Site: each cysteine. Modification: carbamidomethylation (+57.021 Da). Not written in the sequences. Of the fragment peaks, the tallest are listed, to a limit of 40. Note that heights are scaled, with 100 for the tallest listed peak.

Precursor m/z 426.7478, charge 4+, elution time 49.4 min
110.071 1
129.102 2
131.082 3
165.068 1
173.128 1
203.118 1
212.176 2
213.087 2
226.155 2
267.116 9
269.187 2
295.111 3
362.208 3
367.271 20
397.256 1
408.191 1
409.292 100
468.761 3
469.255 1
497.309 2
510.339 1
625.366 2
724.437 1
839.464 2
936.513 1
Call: ISAPKVTAPDVDLHLK
How sure: 0.90
Other candidates: none
Mods: none; Molecular formula: C77H130N20O23; Error: +0.2 ppm; Backbone bonds with an ion: 7 of 15; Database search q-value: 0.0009; Observed mass: 1702.962 Da; Order taken from the database: I1-K5, V6-A8, H14-K16
Interpreted peaks:
110.071 → immonium H
129.102 → y1-H2O
173.128 → a2
397.256 → y3
468.761 → y8²⁺
497.309 → b5
510.339 → y4
625.366 → y5
724.437 → y6
839.464 → y7
936.513 → y8

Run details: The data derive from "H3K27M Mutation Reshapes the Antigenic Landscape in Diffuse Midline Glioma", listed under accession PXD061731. The sample was taken from Homo sapiens. The study asks how the H3K27M histone mutation shapes HLA class I peptide presentation in paediatric diffuse midline glioma. Patient-derived H3K27M-mutant cell lines and isogenic lines with the mutant allele knocked out were profiled by immunopeptidomics, basal and after IFN-gamma stimulation. This subset holds the untreated BT245 parental and knockout samples, each as two acetonitrile fraction pools. Sample details: strain: BT245; material: cells; genotype: H3K27M knockout (mutant H3F3A allele disrupted); health: diffuse midline glioma, H3K27-altered; treatment: untreated; medium: tumour stem medium; extract: HLA class I immunoprecipitation (W6/32). The peptides went into the measurement without being digested by a protease. Data were collected with HCD fragmentation on Orbitrap Exploris 480.